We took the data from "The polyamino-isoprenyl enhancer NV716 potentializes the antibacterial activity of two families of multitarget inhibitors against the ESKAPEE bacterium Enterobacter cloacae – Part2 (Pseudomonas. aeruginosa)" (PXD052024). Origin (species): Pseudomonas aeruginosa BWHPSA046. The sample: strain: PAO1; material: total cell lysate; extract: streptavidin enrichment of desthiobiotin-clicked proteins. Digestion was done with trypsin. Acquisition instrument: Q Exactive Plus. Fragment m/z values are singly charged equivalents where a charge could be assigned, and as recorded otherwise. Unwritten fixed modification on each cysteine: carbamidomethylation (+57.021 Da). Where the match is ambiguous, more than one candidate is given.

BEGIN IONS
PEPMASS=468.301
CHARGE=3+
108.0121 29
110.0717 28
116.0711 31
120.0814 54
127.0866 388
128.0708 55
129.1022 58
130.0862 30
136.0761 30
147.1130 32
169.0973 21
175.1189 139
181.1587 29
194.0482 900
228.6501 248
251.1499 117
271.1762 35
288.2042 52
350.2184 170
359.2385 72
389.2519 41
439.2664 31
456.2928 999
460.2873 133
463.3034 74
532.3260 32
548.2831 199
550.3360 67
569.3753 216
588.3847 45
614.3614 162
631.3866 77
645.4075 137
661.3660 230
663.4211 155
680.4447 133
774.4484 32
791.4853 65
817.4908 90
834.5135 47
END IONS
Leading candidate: LHVISLK(+43.01)LPALR
P(correct): 90%
PTMs: carbamylation on K7
Matched intensity: 50%
Backbone bonds with an ion: 11 of 11
Neutral mass: 1401.881 Da
Order taken from the database: none
What each peak is:
- y1, 175.1189
- y2, 288.2042
- y3, 359.2385
- y4, 456.2928
- y4²⁺, 228.6501
- y5, 569.3753
- y11²⁺, 645.4075
- b2, 251.1499
- b3, 350.2184
- b4, 463.3034
- b5, 550.3360
- b6, 663.4211
- b7, 834.5135
- y2-NH3, 271.1762
- y4-NH3, 439.2664
- b5-H2O, 532.3260
- b7-NH3, 817.4908
- internal PA, 169.0973
- H immonium, 110.0717